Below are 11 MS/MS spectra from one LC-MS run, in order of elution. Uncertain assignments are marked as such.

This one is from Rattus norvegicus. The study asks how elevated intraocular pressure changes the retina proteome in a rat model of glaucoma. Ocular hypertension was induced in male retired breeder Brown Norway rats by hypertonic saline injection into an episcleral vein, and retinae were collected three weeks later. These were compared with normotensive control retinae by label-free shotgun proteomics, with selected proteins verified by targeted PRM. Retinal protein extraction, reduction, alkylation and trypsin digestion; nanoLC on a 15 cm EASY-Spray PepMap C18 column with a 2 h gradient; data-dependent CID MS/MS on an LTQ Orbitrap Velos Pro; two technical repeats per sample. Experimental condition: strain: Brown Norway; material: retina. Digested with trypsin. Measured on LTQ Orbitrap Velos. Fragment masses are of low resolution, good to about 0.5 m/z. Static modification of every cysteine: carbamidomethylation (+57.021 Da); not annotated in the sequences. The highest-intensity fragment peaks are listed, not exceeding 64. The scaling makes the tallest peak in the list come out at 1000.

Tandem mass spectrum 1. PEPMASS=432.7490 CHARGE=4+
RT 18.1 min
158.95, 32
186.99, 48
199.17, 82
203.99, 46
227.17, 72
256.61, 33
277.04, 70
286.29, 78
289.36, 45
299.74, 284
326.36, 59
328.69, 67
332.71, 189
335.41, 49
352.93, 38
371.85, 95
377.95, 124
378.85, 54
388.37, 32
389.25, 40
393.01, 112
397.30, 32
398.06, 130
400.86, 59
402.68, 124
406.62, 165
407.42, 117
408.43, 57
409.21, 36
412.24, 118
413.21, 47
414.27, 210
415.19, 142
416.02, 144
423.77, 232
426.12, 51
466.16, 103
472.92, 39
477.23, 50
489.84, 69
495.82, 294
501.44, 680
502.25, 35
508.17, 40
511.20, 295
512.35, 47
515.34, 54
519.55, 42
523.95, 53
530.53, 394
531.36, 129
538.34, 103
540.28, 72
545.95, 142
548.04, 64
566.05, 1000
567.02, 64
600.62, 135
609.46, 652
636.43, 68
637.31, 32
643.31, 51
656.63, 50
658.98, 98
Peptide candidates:
  LLGQVSAEDLAAEKKR (secure, 99%)
What each peak is: {"y8²⁺": 466.16, "y9²⁺": 530.53, "y10²⁺": 566.05, "y11²⁺": 609.46, "y12²⁺": 658.98, "y14³⁺": 501.44, "b2": 227.17, "b4": 412.24, "b5": 511.20, "y3-NH3": 414.27, "a2": 199.17, "b5+i": 512.35}

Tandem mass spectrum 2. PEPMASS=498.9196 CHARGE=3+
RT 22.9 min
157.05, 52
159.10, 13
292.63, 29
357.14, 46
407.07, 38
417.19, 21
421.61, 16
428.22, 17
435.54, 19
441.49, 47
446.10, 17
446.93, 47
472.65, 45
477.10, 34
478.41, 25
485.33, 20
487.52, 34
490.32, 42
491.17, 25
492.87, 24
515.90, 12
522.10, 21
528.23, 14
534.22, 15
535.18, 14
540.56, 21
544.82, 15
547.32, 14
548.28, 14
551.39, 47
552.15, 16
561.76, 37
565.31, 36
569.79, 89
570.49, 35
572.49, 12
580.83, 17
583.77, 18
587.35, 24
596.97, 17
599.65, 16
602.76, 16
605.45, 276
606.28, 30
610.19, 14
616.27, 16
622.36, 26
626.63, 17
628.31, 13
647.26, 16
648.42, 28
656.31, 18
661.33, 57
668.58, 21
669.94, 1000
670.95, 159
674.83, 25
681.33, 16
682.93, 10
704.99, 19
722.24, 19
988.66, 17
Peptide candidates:
  GVEAARDNMFSGLK (secure, 99%)
What each peak is: {"y5": 551.39, "y10²⁺": 569.79, "y11²⁺": 605.45, "y12²⁺": 669.94, "b2": 157.05, "b4": 357.14, "b6²⁺": 292.63, "b8²⁺": 407.07, "b9²⁺": 472.65, "b13²⁺": 674.83}

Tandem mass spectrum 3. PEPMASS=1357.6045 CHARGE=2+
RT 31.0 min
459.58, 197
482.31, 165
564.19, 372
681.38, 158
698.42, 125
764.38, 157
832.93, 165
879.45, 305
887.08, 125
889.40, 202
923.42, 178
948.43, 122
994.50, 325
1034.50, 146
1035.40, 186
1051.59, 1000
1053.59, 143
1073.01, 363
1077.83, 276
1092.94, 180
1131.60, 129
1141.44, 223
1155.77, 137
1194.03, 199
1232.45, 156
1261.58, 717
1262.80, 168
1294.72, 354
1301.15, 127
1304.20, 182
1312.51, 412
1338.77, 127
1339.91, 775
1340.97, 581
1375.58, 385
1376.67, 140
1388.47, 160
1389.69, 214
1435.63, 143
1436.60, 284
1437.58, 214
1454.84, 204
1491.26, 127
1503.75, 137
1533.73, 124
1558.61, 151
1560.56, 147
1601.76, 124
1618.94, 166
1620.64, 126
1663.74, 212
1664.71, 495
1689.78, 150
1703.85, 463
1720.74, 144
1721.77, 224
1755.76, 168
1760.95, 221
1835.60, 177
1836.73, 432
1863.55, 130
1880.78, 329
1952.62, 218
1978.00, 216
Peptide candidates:
  NCMLTTLCCGKNPLGDDEASATASK (probable, 90%)
What each peak is: {"y6": 564.19, "y8": 764.38, "y9": 879.45, "y11": 1051.59, "y13": 1261.58, "y14": 1375.58, "y15": 1503.75, "y16": 1560.56, "y18": 1880.78, "b14": 1663.74, "b16": 1835.60, "y11-NH3": 1034.50, "b12-H2O": 1435.63, "b12-NH3": 1436.60, "b13-NH3": 1533.73, "y10 or b8": 994.50, "b15-NH3 or y17-NH3": 1703.85, "y17 or b15": 1720.74, "y14+i": 1376.67, "b12-NH3+i": 1437.58}

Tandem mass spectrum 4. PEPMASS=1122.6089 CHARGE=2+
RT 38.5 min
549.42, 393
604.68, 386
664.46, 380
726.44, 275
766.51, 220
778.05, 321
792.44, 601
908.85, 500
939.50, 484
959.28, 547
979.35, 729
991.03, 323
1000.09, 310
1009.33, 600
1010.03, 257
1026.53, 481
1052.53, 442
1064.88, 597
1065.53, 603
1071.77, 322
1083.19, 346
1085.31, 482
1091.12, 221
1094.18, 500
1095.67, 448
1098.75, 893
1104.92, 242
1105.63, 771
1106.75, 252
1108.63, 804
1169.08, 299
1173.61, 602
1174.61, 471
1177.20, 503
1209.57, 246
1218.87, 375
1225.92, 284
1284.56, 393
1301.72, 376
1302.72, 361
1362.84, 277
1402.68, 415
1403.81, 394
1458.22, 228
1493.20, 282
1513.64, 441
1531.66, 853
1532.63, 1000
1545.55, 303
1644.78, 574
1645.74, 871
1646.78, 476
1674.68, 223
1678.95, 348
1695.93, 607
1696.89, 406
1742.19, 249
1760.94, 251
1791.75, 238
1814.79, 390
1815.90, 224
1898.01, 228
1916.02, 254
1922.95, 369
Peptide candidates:
  VKTTGIIETQFSFKDLNFR (secure, 99%)
What each peak is: {"y4": 549.42, "y5": 664.46, "y6": 792.44, "y7": 939.50, "y8": 1026.53, "y9": 1173.61, "y10": 1301.72, "y11": 1402.68, "y12": 1531.66, "y12²⁺": 766.51, "y13": 1644.78, "y15": 1814.79, "y16": 1916.02, "b15": 1695.93, "b17": 1922.95, "y16-H2O": 1898.01, "y9+i": 1174.61, "y10+i": 1302.72, "y11+i": 1403.81, "y12+i": 1532.63, "b15+i": 1696.89, "y15+i": 1815.90}

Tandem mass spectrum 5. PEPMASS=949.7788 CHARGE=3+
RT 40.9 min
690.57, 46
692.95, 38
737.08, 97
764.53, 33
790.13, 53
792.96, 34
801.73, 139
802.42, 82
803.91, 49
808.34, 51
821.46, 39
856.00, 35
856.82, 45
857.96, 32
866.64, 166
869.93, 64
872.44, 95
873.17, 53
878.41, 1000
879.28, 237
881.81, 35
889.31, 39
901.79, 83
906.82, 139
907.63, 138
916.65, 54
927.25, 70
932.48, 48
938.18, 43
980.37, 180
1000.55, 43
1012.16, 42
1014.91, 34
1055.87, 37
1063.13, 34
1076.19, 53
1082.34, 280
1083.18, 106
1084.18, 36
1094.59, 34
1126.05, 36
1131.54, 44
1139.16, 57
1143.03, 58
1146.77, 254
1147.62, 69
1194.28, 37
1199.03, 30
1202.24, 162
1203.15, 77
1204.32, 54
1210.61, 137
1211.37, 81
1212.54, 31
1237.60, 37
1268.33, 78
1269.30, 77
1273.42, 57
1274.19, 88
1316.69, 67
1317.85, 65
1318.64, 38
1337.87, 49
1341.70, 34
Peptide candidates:
  AGSPDQEGFFNLLSHVQGDRMEEQR (probable, 90%)
What each peak is: {"y15²⁺": 906.82, "y16²⁺": 980.37, "y18²⁺": 1082.34, "y19²⁺": 1146.77, "y20²⁺": 1210.61, "y22²⁺": 1316.69, "y22³⁺": 878.41, "b9": 889.31, "b9-NH3 or y22-H2O³⁺": 872.44}

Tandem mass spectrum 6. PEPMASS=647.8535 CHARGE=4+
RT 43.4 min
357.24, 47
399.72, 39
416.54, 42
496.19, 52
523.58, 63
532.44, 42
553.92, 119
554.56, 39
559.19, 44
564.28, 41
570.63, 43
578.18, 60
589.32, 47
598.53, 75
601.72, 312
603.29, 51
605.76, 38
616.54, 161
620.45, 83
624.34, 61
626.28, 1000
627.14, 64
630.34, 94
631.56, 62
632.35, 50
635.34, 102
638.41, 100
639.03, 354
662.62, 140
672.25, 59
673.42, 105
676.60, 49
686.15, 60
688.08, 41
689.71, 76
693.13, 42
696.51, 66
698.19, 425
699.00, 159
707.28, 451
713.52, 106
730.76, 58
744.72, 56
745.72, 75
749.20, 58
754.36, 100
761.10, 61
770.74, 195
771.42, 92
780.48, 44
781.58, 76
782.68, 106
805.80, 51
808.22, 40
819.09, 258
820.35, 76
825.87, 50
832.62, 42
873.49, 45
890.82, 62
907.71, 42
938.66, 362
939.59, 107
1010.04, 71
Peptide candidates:
  QDLLTAAPAAEIAEGLNLHTIRDR (secure, 99%)
What each peak is: {"y4": 559.19, "y11²⁺": 662.62, "y13²⁺": 754.36, "y14²⁺": 819.09, "y17²⁺": 938.66, "y17³⁺": 626.28, "y19³⁺": 673.42, "y20³⁺": 707.28, "b3": 357.24, "b7": 713.52, "y12²⁺ or b14²⁺": 698.19, "y22³⁺ or b16²⁺": 782.68}

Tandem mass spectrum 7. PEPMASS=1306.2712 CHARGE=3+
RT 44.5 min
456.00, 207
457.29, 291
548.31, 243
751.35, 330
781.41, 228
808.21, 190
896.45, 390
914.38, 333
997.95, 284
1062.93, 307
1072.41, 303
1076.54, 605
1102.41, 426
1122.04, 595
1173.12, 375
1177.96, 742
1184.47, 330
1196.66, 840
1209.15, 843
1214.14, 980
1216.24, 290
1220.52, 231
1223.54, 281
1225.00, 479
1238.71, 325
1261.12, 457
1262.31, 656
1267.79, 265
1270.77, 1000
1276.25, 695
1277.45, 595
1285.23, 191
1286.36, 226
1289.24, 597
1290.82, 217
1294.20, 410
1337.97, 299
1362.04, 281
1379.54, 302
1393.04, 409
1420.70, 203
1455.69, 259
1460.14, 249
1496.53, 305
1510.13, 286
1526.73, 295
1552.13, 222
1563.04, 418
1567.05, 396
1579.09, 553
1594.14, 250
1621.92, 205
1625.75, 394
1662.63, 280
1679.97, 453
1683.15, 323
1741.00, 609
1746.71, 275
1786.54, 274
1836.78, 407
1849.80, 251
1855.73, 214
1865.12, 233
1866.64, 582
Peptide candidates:
  DYFGAHTYELLSKPGEFIHTNWTGHGGSVSSSSYNA (uncertain, 60%)
  anything else (uncertain, 40%)
What each peak is: {"y15": 1496.53, "y23²⁺": 1196.66, "y29²⁺": 1563.04, "y30³⁺": 1076.54, "y31³⁺": 1122.04, "y33²⁺": 1746.71, "b28²⁺": 1552.13, "b33³⁺": 1184.47, "b34³⁺": 1238.71, "b15 or b31-H2O²⁺": 1679.97}

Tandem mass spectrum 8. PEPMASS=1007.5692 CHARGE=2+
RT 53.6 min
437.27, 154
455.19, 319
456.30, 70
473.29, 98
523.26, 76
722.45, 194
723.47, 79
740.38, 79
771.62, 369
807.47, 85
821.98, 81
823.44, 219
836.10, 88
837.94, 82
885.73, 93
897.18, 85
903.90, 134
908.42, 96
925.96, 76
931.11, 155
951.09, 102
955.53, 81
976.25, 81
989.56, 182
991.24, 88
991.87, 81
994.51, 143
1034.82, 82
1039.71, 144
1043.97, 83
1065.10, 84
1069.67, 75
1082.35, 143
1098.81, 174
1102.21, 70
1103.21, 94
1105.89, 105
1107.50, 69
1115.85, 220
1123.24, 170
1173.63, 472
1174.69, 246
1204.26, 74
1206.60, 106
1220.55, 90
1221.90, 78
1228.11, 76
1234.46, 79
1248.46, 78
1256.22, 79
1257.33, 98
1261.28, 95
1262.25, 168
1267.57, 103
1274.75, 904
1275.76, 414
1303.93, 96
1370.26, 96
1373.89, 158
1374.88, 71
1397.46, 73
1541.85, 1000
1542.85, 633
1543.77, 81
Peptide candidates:
  AAGTTAPAVTPAADALYVLLK (probable, 90%)
What each peak is: {"y11": 1173.63, "y12": 1274.75, "y13": 1373.89, "y15": 1541.85, "y15²⁺": 771.62, "b6": 473.29, "b9": 740.38, "b6-H2O": 455.19, "b9-H2O": 722.45, "b10-H2O": 823.44, "b15-H2O": 1248.46, "b6-H2O+i": 456.30, "b9-H2O+i": 723.47, "y11+i": 1174.69, "y12+i": 1275.76, "y13+i": 1374.88}

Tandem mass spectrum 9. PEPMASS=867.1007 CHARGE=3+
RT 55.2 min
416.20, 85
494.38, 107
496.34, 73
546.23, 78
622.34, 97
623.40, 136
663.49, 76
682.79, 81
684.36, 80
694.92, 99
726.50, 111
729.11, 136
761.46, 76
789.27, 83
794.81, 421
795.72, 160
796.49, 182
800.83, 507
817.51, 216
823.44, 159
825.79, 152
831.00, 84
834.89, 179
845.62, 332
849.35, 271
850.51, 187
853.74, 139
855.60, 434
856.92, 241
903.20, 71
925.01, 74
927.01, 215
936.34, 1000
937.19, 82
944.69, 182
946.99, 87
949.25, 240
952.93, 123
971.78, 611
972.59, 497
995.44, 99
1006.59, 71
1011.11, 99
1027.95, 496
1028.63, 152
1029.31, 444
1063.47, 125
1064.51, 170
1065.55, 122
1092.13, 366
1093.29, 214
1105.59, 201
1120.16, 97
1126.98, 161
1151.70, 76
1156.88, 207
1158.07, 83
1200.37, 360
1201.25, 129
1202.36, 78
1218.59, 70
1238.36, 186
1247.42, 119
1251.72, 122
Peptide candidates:
  VTSEGALAEM(+15.99)LGADLQMLSGDPHLK (uncertain, 50%)
  VTSEGALAEMLGADLQM(+15.99)LSGDPHLK (uncertain, 40%)
What each peak is for the first candidate: {"y4": 494.38, "y17²⁺": 936.34, "y18²⁺": 971.78, "y19²⁺": 1027.95, "y20²⁺": 1063.47, "y21²⁺": 1092.13, "y22²⁺": 1156.88, "y23²⁺": 1200.37, "y23³⁺": 800.83, "y8-NH3": 849.35, "y8-NH3+i": 850.51}

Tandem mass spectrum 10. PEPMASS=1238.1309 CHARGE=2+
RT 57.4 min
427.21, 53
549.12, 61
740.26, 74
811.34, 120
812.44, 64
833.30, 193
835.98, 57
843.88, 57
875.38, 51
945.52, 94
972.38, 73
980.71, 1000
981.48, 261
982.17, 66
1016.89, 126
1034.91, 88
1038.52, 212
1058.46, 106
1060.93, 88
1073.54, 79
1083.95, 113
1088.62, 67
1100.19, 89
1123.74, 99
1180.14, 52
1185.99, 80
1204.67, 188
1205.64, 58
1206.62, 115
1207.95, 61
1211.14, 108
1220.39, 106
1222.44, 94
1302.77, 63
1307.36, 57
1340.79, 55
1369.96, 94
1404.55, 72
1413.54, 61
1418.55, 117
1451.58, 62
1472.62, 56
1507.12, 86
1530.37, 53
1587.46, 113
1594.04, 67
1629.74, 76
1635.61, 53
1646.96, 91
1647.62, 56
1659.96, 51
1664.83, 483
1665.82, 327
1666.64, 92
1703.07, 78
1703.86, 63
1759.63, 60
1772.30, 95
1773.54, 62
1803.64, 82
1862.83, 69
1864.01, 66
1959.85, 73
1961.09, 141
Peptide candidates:
  SGQGDAPPTPPTPVDLDLDWVLGK (probable, 90%)
What each peak is: {"y8": 945.52, "y9": 1058.46, "y15": 1664.83, "y15²⁺": 833.30, "y17": 1862.83, "y18²⁺": 980.71, "y20²⁺": 1073.54, "b9": 811.34, "b14": 1302.77, "y15-H2O": 1646.96, "b5-H2O": 427.21, "b12-H2O": 1088.62, "y15+i": 1665.82, "y17+i": 1864.01}

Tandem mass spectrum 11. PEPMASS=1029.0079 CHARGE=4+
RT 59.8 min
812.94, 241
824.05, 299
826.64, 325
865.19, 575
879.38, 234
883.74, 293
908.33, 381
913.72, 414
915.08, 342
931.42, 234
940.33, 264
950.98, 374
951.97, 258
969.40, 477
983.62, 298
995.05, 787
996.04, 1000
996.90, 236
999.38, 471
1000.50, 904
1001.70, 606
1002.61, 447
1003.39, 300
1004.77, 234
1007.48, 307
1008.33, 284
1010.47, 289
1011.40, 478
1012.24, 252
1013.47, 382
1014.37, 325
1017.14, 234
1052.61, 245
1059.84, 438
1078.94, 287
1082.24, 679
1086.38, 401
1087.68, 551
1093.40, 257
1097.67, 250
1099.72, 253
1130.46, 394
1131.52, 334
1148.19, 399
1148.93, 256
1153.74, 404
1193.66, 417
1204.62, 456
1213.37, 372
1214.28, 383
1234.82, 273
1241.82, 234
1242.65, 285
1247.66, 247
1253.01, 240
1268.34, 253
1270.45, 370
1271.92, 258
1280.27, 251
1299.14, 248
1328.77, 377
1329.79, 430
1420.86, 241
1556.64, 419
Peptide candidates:
  KFDLGQDVIDFTGHALALYRTDDYLDQPCLETINR (probable, 90%)
What each peak is: {"y9": 1130.46, "y17²⁺": 1086.38, "y20³⁺": 824.05, "y21²⁺": 1270.45, "y32³⁺": 1241.82, "y33³⁺": 1280.27, "b16²⁺": 879.38, "b17²⁺": 915.08, "b22³⁺": 826.64}